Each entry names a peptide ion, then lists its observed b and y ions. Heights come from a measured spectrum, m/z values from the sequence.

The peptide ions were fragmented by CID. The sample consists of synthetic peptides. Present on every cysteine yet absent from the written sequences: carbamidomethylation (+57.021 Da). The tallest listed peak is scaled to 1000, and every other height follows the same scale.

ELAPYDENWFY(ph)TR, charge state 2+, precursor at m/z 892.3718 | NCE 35
<peaks>
• 276.167 — 10 y2
• 519.196 — 60 y3
• 666.265 — 70 y4
• 735.790 — 1000 y10++
• 771.308 — 200 y11++
• 818.357 — 30 b7
• 827.851 — 20 y12++
• 852.344 — 70 y5
• 966.387 — 50 y6
• 1095.430 — 30 y7
• 1118.479 — 10 b9
• 1210.456 — 60 y8
• 1265.547 — 10 b10
• 1470.573 — 60 y10
</peaks>

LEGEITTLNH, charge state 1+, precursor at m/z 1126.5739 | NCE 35
<peaks>
• 383.204 — 180 y3
• 429.198 — 120 b4
• 484.251 — 340 y4
• 542.282 — 150 b5
• 585.299 — 540 y5
• 643.330 — 100 b6
• 698.383 — 340 y6
• 744.377 — 390 b7
• 827.426 — 60 y7
• 857.461 — 480 b8
• 884.447 — 1000 y8
• 971.504 — 470 b9
• 1013.490 — 60 y9
</peaks>

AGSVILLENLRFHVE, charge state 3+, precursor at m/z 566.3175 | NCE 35
<peaks>
• 247.129 — 20 y2
• 315.166 — 59 b4
• 400.724 — 39 y6++
• 428.250 — 98 b5
• 457.746 — 59 y7++
• 522.267 — 353 y8++
• 531.256 — 39 y4
• 541.334 — 98 b6
• 578.809 — 353 y9++
• 635.351 — 647 y10++
• 654.419 — 59 b7
• 657.382 — 39 b12++
• 691.893 — 1000 y11++
• 725.912 — 118 b13++
• 741.427 — 255 y12++
• 775.446 — 177 b14++
• 783.461 — 20 b8
• 784.943 — 333 y13++
• 800.441 — 39 y6
• 813.454 — 98 y14++
</peaks>

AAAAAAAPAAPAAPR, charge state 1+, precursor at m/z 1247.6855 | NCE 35
<peaks>
• 356.193 — 80 b5
• 427.230 — 460 b6
• 498.267 — 360 b7
• 511.299 — 560 y5
• 582.336 — 390 y6
• 595.320 — 530 b8
• 653.373 — 70 y7
• 666.357 — 760 b9
• 737.394 — 430 b10
• 750.426 — 1000 y8
• 821.463 — 500 y9
• 834.447 — 130 b11
• 892.500 — 360 y10
• 905.484 — 120 b12
• 963.537 — 390 y11
• 976.521 — 120 b13
• 1034.574 — 390 y12
• 1073.574 — 20 b14
• 1105.611 — 550 y13
• 1176.648 — 140 y14
</peaks>